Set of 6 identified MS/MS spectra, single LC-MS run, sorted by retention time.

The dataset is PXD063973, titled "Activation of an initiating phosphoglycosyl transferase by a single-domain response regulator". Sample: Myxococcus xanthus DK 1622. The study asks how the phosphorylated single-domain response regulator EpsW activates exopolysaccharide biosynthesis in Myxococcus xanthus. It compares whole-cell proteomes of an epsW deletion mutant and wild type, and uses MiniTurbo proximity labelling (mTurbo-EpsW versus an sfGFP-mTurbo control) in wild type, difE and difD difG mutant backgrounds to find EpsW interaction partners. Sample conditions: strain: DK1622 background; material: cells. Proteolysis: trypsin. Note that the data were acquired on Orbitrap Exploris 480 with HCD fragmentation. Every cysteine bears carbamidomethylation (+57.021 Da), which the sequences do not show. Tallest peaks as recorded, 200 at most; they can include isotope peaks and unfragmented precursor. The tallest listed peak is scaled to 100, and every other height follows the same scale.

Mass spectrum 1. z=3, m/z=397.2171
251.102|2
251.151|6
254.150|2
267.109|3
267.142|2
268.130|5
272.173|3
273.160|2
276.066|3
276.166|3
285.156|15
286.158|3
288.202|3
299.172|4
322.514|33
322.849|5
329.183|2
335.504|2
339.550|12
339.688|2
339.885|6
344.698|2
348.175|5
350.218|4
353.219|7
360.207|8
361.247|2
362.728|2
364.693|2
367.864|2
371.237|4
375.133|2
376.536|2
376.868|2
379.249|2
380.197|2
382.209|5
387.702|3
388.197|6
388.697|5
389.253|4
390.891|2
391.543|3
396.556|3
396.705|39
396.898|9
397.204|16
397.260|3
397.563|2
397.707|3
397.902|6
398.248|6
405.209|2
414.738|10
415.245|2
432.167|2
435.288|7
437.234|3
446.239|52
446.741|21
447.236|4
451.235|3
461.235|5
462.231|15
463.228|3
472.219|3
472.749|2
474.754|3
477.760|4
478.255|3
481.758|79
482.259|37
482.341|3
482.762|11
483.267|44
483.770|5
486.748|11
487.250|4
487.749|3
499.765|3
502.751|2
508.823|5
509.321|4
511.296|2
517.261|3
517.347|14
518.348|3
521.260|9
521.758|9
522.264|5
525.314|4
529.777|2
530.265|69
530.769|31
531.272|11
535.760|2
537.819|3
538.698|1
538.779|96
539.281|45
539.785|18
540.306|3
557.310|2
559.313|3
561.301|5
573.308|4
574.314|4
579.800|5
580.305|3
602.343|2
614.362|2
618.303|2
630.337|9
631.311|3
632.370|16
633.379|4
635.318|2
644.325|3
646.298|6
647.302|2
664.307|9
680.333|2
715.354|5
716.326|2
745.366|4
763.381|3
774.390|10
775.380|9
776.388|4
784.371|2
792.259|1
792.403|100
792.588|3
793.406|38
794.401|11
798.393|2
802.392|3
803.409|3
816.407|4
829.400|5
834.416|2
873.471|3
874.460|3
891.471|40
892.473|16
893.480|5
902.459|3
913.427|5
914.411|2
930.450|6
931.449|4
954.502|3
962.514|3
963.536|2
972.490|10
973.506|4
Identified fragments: 361.25 is y3 | 517.35 is y4 | 632.37 is y5 | 792.40 is y6 | 891.47 is y7 | 446.24 is y7²⁺ | 962.51 is y8 | 481.76 is y8²⁺ | 538.78 is y9²⁺ | 299.17 is b3 | 829.40 is b7 | 614.36 is y5-H2O | 774.39 is y6-H2O | 775.38 is y6-NH3 | 387.70 is y6-H2O²⁺ | 437.23 is y7-H2O²⁺ | 472.75 is y8-H2O²⁺ | 529.78 is y9-H2O²⁺ | 530.27 is y9-NH3²⁺ | 463.23 is b8-NH3²⁺ | 391.54 is prec-NH3³⁺ | 276.07 is int CD | 285.16 is int NAV | 371.24 is int RLT | 375.13 is int VCD | 432.17 is int CDR | 286.16 is int NAV iso1 | 446.74 is y7²⁺ iso1 | 482.26 is y8²⁺ iso1 | 482.76 is y8²⁺ iso2 | 518.35 is y4 iso1 | 530.77 is y9-NH3²⁺ iso1 | 531.27 is y9-NH3²⁺ iso2 | 539.28 is y9²⁺ iso1 | 539.79 is y9²⁺ iso2 | 633.38 is y5 iso1 | 776.39 is y6-NH3 iso1 | 793.41 is y6 iso1 | 892.47 is y7 iso1 | 893.48 is y7 iso2
Best hit: INAVCDRLTK 99%

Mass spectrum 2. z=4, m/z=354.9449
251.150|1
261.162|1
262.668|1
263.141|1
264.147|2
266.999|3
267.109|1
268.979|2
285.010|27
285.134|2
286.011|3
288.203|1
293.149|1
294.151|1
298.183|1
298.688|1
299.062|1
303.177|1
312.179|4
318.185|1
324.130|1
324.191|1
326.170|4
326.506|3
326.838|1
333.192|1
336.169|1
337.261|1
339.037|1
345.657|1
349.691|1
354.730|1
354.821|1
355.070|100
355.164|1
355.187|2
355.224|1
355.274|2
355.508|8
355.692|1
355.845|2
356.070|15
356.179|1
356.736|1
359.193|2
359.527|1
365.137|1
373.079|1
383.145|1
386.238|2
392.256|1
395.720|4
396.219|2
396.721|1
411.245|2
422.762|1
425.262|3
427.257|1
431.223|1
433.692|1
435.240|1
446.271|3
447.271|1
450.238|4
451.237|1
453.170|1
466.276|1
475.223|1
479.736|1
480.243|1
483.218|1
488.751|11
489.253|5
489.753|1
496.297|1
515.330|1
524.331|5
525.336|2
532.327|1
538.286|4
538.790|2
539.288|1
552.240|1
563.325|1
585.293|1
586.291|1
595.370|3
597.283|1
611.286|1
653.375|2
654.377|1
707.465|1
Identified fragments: 312.18 is y2 | 425.26 is y3 | 524.33 is y4 | 262.67 is y4²⁺ | 653.38 is y5 | 395.72 is y6²⁺ | 264.15 is y6³⁺ | 488.75 is y8²⁺ | 326.17 is y8³⁺ | 538.29 is y9²⁺ | 359.19 is y9³⁺ | 318.19 is y5-H2O²⁺ | 324.19 is b3-H2O | 324.13 is int GEH | 453.17 is int GEHE | 326.51 is y8³⁺ iso1 | 326.84 is y8³⁺ iso2 | 359.53 is y9³⁺ iso1 | 396.22 is y6²⁺ iso1 | 396.72 is y6²⁺ iso2 | 489.25 is y8²⁺ iso1 | 489.75 is y8²⁺ iso2 | 525.34 is y4 iso1 | 538.79 is y9²⁺ iso1 | 539.29 is y9²⁺ iso2 | 654.38 is y5 iso1
Best hit: EVLVGEHEVLHR 99%

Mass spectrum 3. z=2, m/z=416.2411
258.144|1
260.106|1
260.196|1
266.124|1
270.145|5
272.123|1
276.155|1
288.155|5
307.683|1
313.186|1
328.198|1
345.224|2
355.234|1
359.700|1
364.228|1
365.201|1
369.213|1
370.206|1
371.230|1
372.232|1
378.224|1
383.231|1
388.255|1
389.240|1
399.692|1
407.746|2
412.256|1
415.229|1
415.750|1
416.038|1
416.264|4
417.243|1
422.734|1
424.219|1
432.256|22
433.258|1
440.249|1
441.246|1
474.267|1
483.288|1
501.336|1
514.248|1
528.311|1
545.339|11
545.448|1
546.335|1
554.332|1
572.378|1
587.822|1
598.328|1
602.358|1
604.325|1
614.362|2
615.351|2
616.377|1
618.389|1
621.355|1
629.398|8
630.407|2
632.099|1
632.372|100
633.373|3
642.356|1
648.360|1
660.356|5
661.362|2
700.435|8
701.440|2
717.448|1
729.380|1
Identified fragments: 260.20 is y2 | 388.26 is y3 | 501.34 is y4 | 572.38 is y5 | 629.40 is y6 | 700.44 is y7 | 260.11 is b3 | 371.23 is y3-NH3 | 372.23 is y3-NH3 iso1 | 630.41 is y6 iso1 | 701.44 is y7 iso1
Best hit: MAGALQLK 90%

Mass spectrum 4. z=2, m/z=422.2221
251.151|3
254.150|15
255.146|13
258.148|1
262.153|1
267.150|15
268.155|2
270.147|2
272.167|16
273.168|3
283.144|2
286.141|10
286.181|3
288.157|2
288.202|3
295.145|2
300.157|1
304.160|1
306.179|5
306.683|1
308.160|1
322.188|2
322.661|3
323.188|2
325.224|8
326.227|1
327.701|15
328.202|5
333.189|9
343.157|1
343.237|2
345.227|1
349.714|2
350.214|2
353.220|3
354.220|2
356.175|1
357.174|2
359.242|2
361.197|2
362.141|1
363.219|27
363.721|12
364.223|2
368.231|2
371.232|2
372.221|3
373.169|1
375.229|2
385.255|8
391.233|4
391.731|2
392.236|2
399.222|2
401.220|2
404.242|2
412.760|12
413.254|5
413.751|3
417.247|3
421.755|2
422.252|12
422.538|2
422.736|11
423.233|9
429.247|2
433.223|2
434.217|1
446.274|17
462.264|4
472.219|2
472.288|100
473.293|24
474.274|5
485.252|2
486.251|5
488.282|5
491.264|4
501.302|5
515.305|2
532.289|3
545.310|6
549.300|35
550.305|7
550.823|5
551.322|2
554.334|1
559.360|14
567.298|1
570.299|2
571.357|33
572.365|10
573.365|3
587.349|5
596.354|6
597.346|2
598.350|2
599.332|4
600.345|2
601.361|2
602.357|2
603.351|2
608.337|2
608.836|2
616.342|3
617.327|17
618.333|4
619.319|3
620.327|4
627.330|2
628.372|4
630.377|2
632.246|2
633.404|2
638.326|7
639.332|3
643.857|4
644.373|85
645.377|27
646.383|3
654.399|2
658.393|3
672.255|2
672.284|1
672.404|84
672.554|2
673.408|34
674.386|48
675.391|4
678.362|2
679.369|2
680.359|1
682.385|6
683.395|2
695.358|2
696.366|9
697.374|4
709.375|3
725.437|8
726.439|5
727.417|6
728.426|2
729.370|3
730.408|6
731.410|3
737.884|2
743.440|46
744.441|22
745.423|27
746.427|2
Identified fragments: 288.20 is y2 | 375.23 is y3 | 462.26 is y4 | 549.30 is y5 | 696.37 is y6 | 295.15 is b2 | 678.36 is y6-H2O | 267.15 is a2 | 268.16 is a2 iso1 | 550.31 is y5 iso1 | 679.37 is y6-H2O iso1 | 697.37 is y6 iso1
Best hit: FFSSSLR 90%

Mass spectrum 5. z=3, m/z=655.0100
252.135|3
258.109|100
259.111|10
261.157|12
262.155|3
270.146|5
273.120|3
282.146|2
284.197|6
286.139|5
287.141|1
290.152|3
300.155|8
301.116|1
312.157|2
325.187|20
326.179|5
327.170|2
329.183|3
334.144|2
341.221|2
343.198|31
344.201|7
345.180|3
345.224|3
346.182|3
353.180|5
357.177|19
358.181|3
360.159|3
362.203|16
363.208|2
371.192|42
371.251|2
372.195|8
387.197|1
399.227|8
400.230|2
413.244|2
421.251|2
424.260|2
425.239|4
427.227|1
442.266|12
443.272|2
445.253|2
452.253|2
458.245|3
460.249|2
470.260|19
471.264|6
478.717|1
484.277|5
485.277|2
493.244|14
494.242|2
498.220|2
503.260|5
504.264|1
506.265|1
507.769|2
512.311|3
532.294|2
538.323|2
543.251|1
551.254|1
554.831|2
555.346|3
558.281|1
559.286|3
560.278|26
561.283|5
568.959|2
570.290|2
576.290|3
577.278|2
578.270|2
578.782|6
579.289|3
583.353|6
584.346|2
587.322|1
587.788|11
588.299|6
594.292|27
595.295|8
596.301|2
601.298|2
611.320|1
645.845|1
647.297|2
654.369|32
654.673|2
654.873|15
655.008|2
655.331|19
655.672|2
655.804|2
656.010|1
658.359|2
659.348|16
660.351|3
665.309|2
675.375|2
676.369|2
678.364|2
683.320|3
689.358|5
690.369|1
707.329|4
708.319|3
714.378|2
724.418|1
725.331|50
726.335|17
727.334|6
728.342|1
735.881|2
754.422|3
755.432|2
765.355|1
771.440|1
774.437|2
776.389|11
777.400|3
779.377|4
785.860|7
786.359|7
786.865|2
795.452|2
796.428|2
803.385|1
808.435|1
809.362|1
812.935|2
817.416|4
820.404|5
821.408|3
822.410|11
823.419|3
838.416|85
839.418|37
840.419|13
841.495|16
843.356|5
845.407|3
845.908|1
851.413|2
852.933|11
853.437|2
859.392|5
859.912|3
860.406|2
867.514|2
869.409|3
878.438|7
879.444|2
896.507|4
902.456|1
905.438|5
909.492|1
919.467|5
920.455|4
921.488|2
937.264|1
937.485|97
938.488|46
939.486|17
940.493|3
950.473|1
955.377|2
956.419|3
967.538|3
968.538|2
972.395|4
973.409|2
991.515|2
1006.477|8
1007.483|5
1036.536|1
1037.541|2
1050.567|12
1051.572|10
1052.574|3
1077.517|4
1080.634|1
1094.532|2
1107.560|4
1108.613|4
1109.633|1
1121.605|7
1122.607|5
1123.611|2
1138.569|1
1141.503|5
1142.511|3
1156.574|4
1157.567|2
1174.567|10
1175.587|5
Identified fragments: 345.22 is y3 | 460.25 is y4 | 689.36 is y6 | 345.18 is y6²⁺ | 776.39 is y7 | 905.44 is y8 | 1006.48 is y9 | 1077.52 is y10 | 1174.57 is y11 | 587.79 is y11²⁺ | 588.30 is y17³⁺ | 676.37 is b7 | 578.78 is y11-H2O²⁺ | 270.15 is b3-H2O | 587.32 is b6-H2O | 658.36 is b7-H2O | 771.44 is b8-H2O | 655.01 is prec³⁺ | 579.29 is y11-H2O²⁺ iso1 | 1007.48 is y9 iso1
Best hit: VTSVAFALPATESTQDAVR 90%
Another precursor seems to contribute: ADAIVLMTMTNK, 2+, precursor 654.34. Ions: 258.11 is b3 | 261.16 is y2 | 362.20 is y3 | 371.19 is b4 | 470.26 is b5 | 493.24 is y4 | 594.29 is y5 | 725.33 is y6 | 838.42 is y7 | 937.49 is y8 | 1050.57 is y9 | 1121.61 is y10

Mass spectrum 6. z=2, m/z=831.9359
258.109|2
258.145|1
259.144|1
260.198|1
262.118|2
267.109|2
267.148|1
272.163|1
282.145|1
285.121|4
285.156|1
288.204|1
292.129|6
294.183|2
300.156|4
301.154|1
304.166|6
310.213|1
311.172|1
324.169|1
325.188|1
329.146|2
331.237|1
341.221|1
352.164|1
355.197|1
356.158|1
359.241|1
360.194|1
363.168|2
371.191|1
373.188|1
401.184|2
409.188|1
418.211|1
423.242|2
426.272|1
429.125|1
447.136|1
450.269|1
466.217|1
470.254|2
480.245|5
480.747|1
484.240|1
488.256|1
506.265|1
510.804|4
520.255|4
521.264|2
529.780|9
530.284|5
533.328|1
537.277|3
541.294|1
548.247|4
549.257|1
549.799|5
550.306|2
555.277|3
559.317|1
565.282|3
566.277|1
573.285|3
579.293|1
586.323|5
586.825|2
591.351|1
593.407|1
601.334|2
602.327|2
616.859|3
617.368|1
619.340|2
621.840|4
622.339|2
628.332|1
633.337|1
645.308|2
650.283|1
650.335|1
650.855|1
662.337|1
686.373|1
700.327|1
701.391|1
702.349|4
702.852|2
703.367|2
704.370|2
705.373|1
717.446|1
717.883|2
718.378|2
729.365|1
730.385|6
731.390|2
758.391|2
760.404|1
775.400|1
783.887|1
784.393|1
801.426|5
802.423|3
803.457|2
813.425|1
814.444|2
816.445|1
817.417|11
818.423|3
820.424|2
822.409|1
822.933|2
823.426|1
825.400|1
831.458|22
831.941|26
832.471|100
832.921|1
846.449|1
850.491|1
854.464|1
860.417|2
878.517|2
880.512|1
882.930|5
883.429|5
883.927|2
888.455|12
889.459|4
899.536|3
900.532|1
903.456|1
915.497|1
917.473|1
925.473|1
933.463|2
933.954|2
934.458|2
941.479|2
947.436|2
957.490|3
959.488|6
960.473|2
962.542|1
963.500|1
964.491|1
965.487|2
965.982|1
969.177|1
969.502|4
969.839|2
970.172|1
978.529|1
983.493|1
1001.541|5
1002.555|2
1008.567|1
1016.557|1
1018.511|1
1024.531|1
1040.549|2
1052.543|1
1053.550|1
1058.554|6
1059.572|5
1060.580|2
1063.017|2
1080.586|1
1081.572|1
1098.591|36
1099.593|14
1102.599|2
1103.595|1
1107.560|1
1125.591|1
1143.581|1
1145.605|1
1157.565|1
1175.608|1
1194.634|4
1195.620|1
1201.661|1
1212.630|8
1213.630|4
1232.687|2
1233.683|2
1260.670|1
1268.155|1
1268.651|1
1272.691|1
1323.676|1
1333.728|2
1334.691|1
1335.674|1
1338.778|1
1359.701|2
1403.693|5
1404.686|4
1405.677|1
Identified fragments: 760.40 is y6 | 888.46 is y7 | 1001.54 is y8 | 1102.60 is y9 | 1201.66 is y10 | 601.33 is y10²⁺ | 1272.69 is y11 | 775.40 is b7 | 903.46 is b8 | 960.47 is b9 | 628.33 is y11-NH3²⁺ | 363.17 is a3 | 822.93 is prec-H2O²⁺ | 889.46 is y7 iso1 | 1103.60 is y9 iso1
Best hit: DFQAVTLQGQLTWR 90%